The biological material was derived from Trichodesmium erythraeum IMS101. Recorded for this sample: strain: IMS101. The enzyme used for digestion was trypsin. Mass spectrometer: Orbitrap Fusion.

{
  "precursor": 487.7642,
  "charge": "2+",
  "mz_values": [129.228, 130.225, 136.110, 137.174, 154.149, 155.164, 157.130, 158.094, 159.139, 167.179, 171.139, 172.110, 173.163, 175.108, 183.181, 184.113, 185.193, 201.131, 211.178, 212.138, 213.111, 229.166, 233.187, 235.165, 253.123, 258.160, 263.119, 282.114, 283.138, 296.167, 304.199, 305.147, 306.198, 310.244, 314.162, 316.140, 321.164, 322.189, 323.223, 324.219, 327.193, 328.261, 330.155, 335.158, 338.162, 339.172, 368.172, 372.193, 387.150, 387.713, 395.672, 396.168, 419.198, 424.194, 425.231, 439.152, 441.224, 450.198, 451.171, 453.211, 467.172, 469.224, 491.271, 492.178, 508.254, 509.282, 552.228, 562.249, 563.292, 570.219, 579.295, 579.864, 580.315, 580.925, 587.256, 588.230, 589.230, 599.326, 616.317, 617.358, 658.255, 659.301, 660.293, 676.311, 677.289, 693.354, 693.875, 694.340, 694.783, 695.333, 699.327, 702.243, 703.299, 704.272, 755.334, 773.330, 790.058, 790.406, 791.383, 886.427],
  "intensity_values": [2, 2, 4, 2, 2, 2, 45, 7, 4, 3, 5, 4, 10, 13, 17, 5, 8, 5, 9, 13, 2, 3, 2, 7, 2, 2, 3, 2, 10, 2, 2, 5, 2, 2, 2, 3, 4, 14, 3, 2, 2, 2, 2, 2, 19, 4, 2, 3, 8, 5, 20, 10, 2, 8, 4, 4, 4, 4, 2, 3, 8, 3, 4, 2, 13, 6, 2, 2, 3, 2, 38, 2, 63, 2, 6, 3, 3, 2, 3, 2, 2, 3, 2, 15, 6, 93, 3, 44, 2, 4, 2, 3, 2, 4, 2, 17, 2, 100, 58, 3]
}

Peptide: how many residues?
A total of 8 residues.

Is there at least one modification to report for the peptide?
No reportable modification.

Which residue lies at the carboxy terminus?
Arginine (R).

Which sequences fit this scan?
ALPNAWFR [0.99]

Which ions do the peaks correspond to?
157.130 is a2 | 158.094 is y1-NH3 | 283.138 is internal-PNA | 322.189 is y2 | 469.224 is internal-PNAW | 508.254 is y3 | 579.295 is y4 | 676.311 is y5-NH3 | 693.354 is y5 | 790.406 is y6